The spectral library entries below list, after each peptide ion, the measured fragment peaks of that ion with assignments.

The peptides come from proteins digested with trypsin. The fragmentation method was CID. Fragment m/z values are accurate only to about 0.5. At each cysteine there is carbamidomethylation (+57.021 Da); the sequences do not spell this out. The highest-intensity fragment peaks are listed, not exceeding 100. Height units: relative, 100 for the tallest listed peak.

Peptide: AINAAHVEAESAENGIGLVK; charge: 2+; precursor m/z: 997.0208
578.17 12 b6
604.99 10
644.00 15
677.31 24 b7
678.34 15
694.53 13
695.26 9
709.47 8
733.25 9
744.35 8
745.75 9
760.35 8
764.89 11
766.35 9
776.87 14
793.41 10
801.79 9
806.29 12 b8
817.91 7 b17^2
822.10 13
829.38 9 y8
839.83 10
846.58 10
857.90 9
859.31 9
860.53 8
869.71 8
873.91 13
874.98 12
878.41 8
880.24 9
889.58 8
897.61 10
898.52 9
901.33 9
904.29 9
907.26 13
908.42 10
912.98 9
917.39 40
918.36 20
924.49 12
925.48 13
933.25 10
934.35 10
936.58 12
937.61 10
943.02 15
944.02 12
947.36 10
948.44 8
951.63 11
952.59 15
953.52 12
954.64 9
955.32 9
957.96 7
959.08 15
960.43 23
961.53 39 y19^2
962.47 9
965.98 7
967.13 20
967.80 11
968.48 10
969.87 37
970.81 16
972.68 14
973.64 14
974.46 13
975.62 12
976.76 12
978.28 62
979.10 100
980.15 78
981.32 8
985.28 11
987.43 8 y10
988.17 9 prec-H2O^2
1006.14 12
1033.57 13
1034.66 7
1043.48 10
1061.47 8
1062.49 9
1094.30 9
1096.66 7
1099.09 8
1176.22 8
1209.86 9
1250.10 9
1262.59 8
1286.47 14
1287.54 8
1316.55 23 y13
1317.48 35
1318.65 14
1407.56 11 b14
1408.55 13
1415.59 10 y14
Confidence in the match: 99%

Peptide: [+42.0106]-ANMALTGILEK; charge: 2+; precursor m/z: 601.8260
276.12 6 y2
313.04 4
323.07 5
324.31 4
359.08 8 b3
368.17 8
368.92 11
389.17 32 y3
390.05 9 y3 isotope
410.42 15
417.43 6
430.04 23 b4
430.95 5 b4 isotope
443.38 4
452.58 4
453.18 5
466.69 27
467.57 6
478.63 6
481.72 6
488.63 4
489.27 5
491.44 18
495.18 5
502.13 24 y4
503.11 13
528.17 5
531.20 7
540.94 8
543.18 17 b5
544.00 7 b5 isotope
546.34 5
554.43 6
558.39 7
559.18 100 y5
560.21 22 y5 isotope
561.47 5
571.12 7
572.07 12
579.86 5
582.24 5
583.16 7
584.27 4
589.09 7
591.09 17
591.77 6
592.83 31 prec-H2O^2
593.84 22
595.16 6
609.16 4
624.36 5
633.22 8
644.40 77 b6
645.24 48
645.95 4
646.87 12
650.79 14
653.74 4
660.31 27 y6
661.22 11 y6 isotope
669.17 4
675.23 5
683.08 8
684.34 13
686.01 5
692.40 6
694.18 10
697.79 4
700.91 17
701.51 38
702.35 18
708.37 11
736.61 13
737.32 27
738.14 9
739.29 6
742.15 4
773.24 18 y7
785.73 6
787.82 5
789.02 6
793.45 24
794.45 12
795.90 5
796.88 12
814.28 26 b8
815.24 11 b8 isotope
819.08 6
833.33 12
834.28 21
835.39 9
837.28 22
844.36 15 y8
927.32 13 b9
928.46 8 b9 isotope
932.32 5
1055.91 6
1056.60 4
1057.69 12
1072.17 4
Confidence in the match: 99%